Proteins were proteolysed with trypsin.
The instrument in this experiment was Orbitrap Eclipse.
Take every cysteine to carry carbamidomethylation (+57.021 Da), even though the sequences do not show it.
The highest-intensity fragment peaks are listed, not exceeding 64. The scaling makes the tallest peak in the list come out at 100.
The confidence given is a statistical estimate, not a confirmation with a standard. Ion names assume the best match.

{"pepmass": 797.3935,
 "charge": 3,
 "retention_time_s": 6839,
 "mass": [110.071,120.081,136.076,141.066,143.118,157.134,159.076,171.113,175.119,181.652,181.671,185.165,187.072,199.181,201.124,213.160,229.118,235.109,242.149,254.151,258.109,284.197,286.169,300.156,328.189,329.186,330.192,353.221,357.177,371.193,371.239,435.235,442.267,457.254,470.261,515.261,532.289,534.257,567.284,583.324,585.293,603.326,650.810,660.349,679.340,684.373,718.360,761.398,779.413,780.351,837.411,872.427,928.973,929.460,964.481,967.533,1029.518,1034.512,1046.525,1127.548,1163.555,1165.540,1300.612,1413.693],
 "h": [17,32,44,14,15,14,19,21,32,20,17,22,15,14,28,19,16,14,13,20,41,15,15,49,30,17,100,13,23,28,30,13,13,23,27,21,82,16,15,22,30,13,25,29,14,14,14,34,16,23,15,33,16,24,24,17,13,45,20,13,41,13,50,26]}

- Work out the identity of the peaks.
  [(175.119, "y1"), (435.235, "y3"), (532.289, "y4"), (603.326, "y5"), (660.349, "y6"), (761.398, "y7"), (1034.512, "y9"), (1163.555, "y10"), (1300.612, "y11"), (650.810, "y11^2+"), (1413.693, "y12"), (872.427, "y15^2+"), (964.481, "y17^2+"), (187.072, "b2"), (300.156, "b3"), (534.257, "b5"), (515.261, "y4-NH3"), (159.076, "a2"), (185.165, "internal-VL-CO"), (201.124, "internal-DI-CO"), (213.160, "internal-VL"), (229.118, "internal-DI"), (235.109, "internal-YA"), (110.071, "immonium H"), (136.076, "immonium Y")]

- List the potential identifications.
  #1 ADIYALACVLHECLTGAPPYR (near certain)

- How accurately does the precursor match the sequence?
  Error in ppm: +1.2 (calculated m/z 797.3926).